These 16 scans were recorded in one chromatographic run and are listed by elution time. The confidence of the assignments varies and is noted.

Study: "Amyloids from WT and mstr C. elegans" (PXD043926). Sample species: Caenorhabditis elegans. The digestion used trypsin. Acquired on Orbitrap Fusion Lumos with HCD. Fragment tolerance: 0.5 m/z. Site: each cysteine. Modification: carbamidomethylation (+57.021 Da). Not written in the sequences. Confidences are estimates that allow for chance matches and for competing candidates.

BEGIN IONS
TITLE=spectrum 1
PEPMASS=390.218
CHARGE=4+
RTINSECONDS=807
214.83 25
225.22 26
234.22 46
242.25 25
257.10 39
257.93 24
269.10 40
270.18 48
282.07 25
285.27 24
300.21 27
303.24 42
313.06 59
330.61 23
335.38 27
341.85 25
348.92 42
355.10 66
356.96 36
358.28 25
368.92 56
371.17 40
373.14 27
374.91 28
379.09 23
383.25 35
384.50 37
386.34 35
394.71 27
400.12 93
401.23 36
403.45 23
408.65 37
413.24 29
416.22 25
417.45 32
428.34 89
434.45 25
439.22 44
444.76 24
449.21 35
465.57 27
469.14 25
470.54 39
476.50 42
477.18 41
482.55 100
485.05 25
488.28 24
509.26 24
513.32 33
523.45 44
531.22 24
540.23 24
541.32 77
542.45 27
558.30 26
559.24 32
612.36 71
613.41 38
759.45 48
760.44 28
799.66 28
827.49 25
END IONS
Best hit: LQRN[Deamidated]GTKFALGHSK
Posterior probability: 0.90
Alternative assignments: -
Ion assignments:
214.83 y4++
234.22 y2
242.25 b2
371.17 y3
400.12 b7++
428.34 y4
444.76 y8++
482.55 y13+++
509.26 b9++
513.32 b4
523.45 y10++
541.32 y5
542.45 y5 isotope
612.36 y6
613.41 y6 isotope
759.45 y7
760.44 y7 isotope

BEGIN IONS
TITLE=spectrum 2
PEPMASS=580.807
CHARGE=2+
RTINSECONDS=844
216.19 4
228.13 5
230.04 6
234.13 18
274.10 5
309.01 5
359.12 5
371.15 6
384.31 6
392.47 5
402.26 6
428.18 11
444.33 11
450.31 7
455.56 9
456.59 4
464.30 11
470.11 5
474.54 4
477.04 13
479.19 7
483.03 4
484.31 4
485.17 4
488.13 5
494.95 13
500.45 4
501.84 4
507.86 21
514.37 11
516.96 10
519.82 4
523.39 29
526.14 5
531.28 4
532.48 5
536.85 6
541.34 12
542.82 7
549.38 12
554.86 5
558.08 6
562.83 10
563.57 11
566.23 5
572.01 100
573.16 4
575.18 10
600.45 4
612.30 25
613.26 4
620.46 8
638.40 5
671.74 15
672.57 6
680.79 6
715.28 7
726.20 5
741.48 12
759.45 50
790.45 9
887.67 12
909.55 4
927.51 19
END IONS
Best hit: N[Deamidated]GTKFALGHSK
Posterior probability: 0.99
Alternative assignments: -
Ion assignments:
216.19 y2-H2O
234.13 y2
274.10 b3
371.15 y3
384.31 b4-H2O
402.26 b4
428.18 y4
444.33 y8++
464.30 b9++
494.95 y9++
507.86 b10++
523.39 y10++ or y5-H2O
531.28 b5-H2O
541.34 y5
549.38 b5
572.01 prec-H2O++
612.30 y6
613.26 y6 isotope
620.46 b6
741.48 y7-H2O
759.45 y7
790.45 b8
887.67 y8
909.55 b9-H2O
927.51 b9

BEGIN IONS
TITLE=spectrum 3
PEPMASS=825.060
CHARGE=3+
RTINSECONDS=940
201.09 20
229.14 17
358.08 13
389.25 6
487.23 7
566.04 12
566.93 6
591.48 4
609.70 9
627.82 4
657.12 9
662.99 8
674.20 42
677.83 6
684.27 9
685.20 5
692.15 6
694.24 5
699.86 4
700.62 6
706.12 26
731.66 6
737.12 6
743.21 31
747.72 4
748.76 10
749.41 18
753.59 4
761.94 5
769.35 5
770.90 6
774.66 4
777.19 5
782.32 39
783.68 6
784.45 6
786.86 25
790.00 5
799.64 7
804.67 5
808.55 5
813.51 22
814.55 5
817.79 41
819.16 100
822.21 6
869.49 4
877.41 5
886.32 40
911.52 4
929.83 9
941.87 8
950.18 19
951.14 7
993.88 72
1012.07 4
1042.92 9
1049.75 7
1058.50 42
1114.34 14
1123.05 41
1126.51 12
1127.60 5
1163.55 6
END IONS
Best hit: DLEESQHATDSEVRSRQ[Deamidated]DLEK
Posterior probability: 0.45
Alternative assignments: DLEESQHATDSEVRSRQDLEK selected as M+1 (0.40)
Ion assignments for the first candidate:
201.09 a2
229.14 b2
358.08 b3
389.25 y3
674.20 y11++
684.27 b6-H2O
706.12 y18+++
749.41 y19+++
782.32 y13++
786.86 y20+++
799.64 b14++
817.79 y14++
819.16 prec-H2O+++
886.32 y15++
993.88 y17++
1042.92 b18++
1058.50 y18++
1123.05 y19++
1126.51 b10
1127.60 b10 isotope

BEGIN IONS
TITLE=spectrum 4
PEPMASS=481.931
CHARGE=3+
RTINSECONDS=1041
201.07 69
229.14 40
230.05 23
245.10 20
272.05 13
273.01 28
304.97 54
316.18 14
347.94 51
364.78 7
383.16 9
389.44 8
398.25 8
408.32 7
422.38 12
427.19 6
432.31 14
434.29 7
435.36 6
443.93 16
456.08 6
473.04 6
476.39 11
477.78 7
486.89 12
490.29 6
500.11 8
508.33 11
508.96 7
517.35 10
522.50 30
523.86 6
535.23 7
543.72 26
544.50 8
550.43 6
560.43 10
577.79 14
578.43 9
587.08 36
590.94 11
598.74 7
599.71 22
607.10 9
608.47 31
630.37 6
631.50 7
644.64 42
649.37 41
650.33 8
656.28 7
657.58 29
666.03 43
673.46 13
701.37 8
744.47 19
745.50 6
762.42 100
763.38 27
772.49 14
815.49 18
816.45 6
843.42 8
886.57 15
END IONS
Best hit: LDEAEAAALKGGK[Carbamyl]K
Posterior probability: 0.80
Alternative assignments: LDEAEAAALK[Carbamyl]GGKK (0.05)
Ion assignments for the first candidate:
201.07 a2
229.14 b2
408.32 y8++
432.31 y4
443.93 y9++
508.33 y10++
543.72 y11++
560.43 y5
608.47 y12++
649.37 b13++
666.03 y13++
673.46 y6
744.47 y7
745.50 y7 isotope
815.49 y8
816.45 y8 isotope
886.57 y9

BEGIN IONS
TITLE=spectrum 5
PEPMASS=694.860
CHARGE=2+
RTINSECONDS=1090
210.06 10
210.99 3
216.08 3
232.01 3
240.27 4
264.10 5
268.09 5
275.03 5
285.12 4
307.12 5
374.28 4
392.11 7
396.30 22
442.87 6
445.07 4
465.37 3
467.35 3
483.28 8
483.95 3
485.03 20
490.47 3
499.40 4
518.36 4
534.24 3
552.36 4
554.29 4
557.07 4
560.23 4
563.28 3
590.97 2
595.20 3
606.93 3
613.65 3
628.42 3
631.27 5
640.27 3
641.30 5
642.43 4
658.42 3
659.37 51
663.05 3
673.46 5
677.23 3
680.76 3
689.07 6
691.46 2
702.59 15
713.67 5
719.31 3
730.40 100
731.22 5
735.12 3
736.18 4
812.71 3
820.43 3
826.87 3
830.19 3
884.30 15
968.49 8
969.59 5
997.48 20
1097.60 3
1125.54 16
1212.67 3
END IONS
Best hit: SRASASVAPGLQSSA
Posterior probability: 0.99
Alternative assignments: -
Ion assignments:
216.08 a2
264.10 y3
392.11 y4
560.23 b6
659.37 y7
730.40 y8
731.22 y8 isotope
884.30 b10
997.48 b11
1097.60 a12
1125.54 b12
1212.67 b13

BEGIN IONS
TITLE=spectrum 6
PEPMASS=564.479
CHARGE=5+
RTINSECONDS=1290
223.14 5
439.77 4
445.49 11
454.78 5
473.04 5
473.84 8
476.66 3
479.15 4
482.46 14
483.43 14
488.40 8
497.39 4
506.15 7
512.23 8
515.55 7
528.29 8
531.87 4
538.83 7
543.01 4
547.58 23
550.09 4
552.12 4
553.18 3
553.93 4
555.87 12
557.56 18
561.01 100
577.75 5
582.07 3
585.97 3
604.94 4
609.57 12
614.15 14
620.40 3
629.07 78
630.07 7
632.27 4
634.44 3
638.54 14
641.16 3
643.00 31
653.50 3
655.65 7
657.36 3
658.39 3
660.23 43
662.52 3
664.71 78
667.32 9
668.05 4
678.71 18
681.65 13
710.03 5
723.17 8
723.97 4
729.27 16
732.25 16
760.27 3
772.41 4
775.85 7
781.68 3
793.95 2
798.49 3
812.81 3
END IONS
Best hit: YSDKYRPQWHTVYQSTPYRWR selected as M+1
Posterior probability: 0.80
Alternative assignments: -
Ion assignments:
223.14 a2
547.58 y8++
561.01 prec-H2O^5
629.07 y9++
657.36 b5
678.71 y10++
681.65 b10++
729.27 y11++
732.25 b11++

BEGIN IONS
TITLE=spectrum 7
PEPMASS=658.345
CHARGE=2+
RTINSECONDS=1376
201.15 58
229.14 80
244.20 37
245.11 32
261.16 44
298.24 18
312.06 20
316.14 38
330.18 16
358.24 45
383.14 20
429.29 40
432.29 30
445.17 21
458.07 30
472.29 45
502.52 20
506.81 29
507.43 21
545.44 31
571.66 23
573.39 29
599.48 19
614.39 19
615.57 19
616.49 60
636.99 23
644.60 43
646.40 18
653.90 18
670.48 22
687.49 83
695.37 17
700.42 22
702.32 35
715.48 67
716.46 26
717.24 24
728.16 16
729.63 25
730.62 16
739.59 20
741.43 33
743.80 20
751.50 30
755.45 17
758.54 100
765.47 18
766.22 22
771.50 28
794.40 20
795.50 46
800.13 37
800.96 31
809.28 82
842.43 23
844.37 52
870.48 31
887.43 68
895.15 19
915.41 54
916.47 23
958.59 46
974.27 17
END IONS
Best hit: LDEAEAAALK[Carbamyl]GGK
Posterior probability: 0.85
Alternative assignments: -
Ion assignments:
201.15 a2
229.14 b2
261.16 y3
330.18 a3
358.24 b3
429.29 b4
432.29 y4
545.44 y5
616.49 y6
670.48 y7-NH3
687.49 y7
700.42 b7
758.54 y8
771.50 b8
887.43 y9
958.59 y10

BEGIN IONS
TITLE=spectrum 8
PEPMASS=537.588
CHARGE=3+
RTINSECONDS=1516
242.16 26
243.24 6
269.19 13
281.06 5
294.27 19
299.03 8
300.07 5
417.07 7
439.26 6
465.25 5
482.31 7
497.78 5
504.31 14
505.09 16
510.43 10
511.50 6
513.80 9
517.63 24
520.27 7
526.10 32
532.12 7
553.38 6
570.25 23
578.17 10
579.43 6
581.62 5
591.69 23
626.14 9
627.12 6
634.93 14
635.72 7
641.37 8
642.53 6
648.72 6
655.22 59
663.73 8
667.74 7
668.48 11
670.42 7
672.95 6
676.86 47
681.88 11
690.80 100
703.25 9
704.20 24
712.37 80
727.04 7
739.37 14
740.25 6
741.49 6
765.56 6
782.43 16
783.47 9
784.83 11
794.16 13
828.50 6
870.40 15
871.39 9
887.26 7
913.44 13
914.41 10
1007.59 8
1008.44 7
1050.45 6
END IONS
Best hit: none found

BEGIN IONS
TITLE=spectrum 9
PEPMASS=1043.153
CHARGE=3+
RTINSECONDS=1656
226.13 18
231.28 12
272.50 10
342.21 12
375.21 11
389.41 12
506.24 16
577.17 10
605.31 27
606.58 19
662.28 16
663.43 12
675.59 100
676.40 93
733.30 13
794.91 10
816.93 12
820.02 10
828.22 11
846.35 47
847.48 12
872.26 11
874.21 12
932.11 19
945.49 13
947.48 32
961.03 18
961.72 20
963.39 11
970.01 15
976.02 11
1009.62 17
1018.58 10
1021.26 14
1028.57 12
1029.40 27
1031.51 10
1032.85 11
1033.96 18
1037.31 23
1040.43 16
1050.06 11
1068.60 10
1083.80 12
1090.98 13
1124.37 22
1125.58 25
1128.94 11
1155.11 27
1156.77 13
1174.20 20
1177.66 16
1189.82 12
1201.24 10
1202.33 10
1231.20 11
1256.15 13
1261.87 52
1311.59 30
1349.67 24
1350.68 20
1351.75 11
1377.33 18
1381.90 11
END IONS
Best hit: KFVMVNVEDDEEPEDPKYSPDGGYIPR selected as M+2
Posterior probability: 0.99
Alternative assignments: -
Ion assignments:
375.21 b3
389.41 y7++
506.24 b4
605.31 y5 or b5
662.28 y6
675.59 y12++
733.30 y13++
846.35 y15++
874.21 y23+++ or y8
947.48 b8
1032.85 y18++
1124.37 y10
1177.66 b10
1349.67 y12
1350.68 y12 isotope

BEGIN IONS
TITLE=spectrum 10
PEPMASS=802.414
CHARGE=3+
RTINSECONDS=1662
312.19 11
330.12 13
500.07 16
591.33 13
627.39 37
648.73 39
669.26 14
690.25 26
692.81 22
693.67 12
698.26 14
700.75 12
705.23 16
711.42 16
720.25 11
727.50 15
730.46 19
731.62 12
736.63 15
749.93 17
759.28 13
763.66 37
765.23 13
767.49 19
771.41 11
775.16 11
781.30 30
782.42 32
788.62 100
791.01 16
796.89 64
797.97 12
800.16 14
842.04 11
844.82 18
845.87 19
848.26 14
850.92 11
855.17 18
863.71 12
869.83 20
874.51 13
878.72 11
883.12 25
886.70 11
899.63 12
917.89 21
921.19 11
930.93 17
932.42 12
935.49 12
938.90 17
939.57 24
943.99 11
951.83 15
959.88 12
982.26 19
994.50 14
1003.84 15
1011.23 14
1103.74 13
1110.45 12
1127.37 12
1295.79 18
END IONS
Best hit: EAEAKGDFYVPAEHK[Carbamyl]VAFVVR
Posterior probability: 0.40
Alternative assignments: -
Ion assignments:
312.19 b3-H2O
330.12 b3
591.33 y5
648.73 y11++
669.26 y17+++
690.25 y6
698.26 y12++
848.26 b8
938.90 y16++
1110.45 b10
1295.79 y11

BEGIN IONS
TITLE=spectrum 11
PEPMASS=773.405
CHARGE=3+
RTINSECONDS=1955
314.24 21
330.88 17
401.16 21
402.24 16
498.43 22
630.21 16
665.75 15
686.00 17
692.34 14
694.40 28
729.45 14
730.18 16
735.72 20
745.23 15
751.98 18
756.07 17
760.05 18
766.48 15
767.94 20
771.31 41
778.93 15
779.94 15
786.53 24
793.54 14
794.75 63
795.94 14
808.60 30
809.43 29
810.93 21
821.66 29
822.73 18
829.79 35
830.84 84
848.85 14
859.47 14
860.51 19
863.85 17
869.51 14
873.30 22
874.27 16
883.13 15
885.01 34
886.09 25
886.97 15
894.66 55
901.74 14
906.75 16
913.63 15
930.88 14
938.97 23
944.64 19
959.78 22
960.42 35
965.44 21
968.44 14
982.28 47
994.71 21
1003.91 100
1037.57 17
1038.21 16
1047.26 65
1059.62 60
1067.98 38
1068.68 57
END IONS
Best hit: not identified

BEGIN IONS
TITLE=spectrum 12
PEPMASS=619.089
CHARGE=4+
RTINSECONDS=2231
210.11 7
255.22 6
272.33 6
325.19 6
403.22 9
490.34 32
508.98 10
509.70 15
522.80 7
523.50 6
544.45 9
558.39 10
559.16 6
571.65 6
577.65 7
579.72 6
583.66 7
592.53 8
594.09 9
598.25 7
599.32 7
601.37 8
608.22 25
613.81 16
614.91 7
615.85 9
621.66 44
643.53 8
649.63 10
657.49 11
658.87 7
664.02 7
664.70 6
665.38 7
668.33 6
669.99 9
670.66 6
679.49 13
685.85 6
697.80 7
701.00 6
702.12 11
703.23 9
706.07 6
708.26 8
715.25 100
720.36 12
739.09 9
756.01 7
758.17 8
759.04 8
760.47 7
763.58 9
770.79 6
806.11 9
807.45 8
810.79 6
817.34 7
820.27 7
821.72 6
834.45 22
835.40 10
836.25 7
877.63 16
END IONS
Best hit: LRCIKPYLAVVDPLNVMSMPR selected as M+1
Posterior probability: 0.98
Alternative assignments: -
Ion assignments:
255.22 y2-NH3
403.22 y3
490.34 y4
558.39 b9++
608.22 b10++
657.49 b11++
679.49 y12++
715.25 y13++ or b12++
720.36 y6
763.58 b13++
834.45 y7
835.40 y7 isotope

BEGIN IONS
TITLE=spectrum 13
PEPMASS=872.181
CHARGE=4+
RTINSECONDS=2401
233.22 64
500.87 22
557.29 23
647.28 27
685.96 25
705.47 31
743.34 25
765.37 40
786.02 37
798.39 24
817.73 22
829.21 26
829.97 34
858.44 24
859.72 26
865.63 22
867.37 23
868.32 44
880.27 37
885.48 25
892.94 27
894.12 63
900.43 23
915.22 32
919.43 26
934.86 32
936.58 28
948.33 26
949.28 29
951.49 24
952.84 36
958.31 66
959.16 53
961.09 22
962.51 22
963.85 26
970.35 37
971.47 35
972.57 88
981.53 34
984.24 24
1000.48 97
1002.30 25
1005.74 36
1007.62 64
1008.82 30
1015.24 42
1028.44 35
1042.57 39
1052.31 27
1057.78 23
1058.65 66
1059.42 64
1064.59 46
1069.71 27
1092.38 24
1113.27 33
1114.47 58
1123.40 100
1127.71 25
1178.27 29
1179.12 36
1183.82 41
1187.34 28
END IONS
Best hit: NYQHEAEQLQESLEEEIEGKN[Deamidated]EILRQLSK
Posterior probability: 0.35
Alternative assignments: NYQHEAEQLQESLEEEIEGKNEILRQ[Deamidated]LSK (0.35); NYQHEAEQLQESLEEEIEGKNEILR[Deamidated]QLSK (0.10)
Ion assignments for the first candidate:
500.87 b8++
557.29 b9++
685.96 b11++
743.34 b6
786.02 b13++
894.12 y15++
915.22 b15++ or y23+++
952.84 b24+++
958.31 y16++
1000.48 b8
1015.24 y17++
1058.65 y18++
1123.40 y19++
1178.27 y20-H2O++
1187.34 y20++

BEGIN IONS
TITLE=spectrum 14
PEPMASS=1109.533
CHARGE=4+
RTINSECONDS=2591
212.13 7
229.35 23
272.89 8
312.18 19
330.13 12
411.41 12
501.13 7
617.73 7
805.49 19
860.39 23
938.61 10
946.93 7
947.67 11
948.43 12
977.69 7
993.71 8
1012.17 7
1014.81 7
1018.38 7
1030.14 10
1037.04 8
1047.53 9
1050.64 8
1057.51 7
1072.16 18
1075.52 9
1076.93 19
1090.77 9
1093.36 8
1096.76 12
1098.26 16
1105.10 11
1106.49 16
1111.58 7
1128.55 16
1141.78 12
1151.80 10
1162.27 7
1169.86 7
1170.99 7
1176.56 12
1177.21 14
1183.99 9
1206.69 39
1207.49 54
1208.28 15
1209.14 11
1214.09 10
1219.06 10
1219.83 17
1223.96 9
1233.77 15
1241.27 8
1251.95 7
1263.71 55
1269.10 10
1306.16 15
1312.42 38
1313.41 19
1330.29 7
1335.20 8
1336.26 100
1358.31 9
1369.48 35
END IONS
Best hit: NNTVAFMQAQDQRSQGMIPYQMGVNFLESQAGKTGFGQPR selected as M+3
Posterior probability: 0.90
Alternative assignments: -
Ion assignments:
212.13 b2-NH3
229.35 b2 or y4++
312.18 b3-H2O
330.13 b3
411.41 b4-H2O
617.73 y12++
947.67 y9
977.69 b9
1076.93 y20++
1176.56 y32+++
1206.69 y22++
1233.77 y12

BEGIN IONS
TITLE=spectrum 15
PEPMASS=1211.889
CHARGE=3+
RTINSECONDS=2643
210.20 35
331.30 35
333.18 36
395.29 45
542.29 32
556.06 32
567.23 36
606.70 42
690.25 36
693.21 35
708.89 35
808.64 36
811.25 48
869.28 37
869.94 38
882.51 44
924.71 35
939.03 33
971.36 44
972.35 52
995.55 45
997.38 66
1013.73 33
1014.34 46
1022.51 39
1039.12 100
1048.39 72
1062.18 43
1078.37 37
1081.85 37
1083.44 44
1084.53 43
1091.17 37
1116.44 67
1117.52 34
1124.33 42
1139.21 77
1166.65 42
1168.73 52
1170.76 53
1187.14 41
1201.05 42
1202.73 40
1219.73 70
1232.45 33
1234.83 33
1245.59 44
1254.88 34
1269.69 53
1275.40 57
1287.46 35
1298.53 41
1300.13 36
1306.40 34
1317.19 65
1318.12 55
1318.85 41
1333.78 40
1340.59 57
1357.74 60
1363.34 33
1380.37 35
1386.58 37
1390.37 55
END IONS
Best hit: TVYENKFIEYDPAQQMGIFNCICESGTYVR selected as M+1
Posterior probability: 0.80
Alternative assignments: -
Ion assignments:
811.25 y7
882.51 b7
971.36 y8
995.55 b8
1116.44 y19++
1275.40 b21++

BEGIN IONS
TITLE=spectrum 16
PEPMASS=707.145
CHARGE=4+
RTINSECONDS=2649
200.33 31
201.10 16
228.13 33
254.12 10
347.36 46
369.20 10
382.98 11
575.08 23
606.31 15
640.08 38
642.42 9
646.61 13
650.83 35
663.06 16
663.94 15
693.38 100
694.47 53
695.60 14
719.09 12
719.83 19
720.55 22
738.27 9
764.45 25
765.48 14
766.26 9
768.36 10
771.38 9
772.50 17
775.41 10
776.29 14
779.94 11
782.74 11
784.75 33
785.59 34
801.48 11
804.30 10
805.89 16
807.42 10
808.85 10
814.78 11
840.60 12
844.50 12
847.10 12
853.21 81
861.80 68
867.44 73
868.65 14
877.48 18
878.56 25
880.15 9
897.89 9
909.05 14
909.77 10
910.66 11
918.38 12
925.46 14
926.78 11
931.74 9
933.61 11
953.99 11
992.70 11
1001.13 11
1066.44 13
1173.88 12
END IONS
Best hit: NIPGVDVMNVERLNLLK[Carbamyl]LAPGGHLGR
Posterior probability: 0.30
Alternative assignments: -
Ion assignments:
200.33 a2
228.13 b2
347.36 y7++
650.83 b17+++
663.06 b12++
693.38 y7
694.47 y7 isotope
719.83 b13++
764.45 y8
765.48 y8 isotope
877.48 y9
1066.44 y19++